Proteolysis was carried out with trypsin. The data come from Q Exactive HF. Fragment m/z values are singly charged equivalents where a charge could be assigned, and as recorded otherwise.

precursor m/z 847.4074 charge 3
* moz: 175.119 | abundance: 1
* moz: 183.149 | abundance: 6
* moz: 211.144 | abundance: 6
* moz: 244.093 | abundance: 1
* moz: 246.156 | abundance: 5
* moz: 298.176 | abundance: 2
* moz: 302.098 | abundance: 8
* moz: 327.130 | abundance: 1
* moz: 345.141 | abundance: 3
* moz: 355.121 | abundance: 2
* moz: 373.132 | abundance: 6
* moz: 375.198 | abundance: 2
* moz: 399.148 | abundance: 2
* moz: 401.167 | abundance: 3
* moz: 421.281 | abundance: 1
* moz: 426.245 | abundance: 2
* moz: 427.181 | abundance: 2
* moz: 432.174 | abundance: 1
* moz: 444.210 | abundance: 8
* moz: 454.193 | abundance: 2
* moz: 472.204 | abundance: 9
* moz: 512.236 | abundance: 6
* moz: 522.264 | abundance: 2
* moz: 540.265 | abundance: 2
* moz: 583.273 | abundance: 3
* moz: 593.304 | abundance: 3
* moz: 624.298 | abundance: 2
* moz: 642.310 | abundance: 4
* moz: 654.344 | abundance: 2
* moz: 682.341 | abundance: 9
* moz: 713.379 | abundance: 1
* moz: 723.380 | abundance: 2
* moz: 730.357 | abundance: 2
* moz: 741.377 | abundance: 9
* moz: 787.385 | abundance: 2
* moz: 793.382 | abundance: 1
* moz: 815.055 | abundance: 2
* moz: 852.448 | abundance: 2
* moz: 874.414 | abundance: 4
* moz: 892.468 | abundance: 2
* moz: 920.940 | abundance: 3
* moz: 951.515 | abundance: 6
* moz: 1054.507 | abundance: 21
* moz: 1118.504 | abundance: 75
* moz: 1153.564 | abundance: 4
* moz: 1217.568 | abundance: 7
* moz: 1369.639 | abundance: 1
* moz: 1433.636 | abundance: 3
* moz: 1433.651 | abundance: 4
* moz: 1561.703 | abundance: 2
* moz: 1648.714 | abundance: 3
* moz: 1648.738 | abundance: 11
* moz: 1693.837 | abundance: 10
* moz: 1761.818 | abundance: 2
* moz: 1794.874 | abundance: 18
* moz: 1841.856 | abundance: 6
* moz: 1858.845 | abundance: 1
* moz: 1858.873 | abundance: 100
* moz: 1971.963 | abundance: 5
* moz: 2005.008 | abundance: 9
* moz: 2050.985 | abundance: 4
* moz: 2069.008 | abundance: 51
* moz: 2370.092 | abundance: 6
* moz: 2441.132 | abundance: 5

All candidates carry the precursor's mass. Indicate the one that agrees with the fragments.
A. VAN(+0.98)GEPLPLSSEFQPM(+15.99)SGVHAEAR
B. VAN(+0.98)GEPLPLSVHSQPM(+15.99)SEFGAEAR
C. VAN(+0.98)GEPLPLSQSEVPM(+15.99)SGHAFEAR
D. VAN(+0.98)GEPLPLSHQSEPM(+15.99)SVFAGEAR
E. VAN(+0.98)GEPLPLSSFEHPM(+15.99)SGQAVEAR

C, namely VAN(+0.98)GEPLPLSQSEVPM(+15.99)SGHAFEAR.

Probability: 0.95
Annotated peaks:
y_1	175.119
int PL-CO	183.149
int PL	211.144
int AN(+0.98)G	244.093
y_2	246.156
int PLS	298.176
int N(+0.98)GE	302.098
int QSE-H2O	327.130
int QSE	345.141
int AN(+0.98)GE	373.132
y_3	375.198
int N(+0.98)GEP	399.148
int PLPL	421.281
int SQSE	432.174
a_5	444.210
b_5-H2O	454.193
b_5	472.204
y_4	522.264
y_5	593.304
int PLSQSE	642.310
a_7	654.344
b_7	682.341
y_6	730.357
y_7	787.385
y_8	874.414
b_9	892.468
y_17-H2O 2+	920.940
y_10-CH4SO	1054.507
y_10	1118.504
y_11	1217.568
y_13-CH4SO	1369.639
y_13	1433.651
y_14	1561.703
y_15	1648.738
y_16	1761.818
y_17-CH4SO	1794.874
y_17-NH3	1841.856
y_17	1858.873
y_18	1971.963
y_19-CH4SO	2005.008
y_19-H2O	2050.985
y_19	2069.008
y_22	2370.092
y_23	2441.132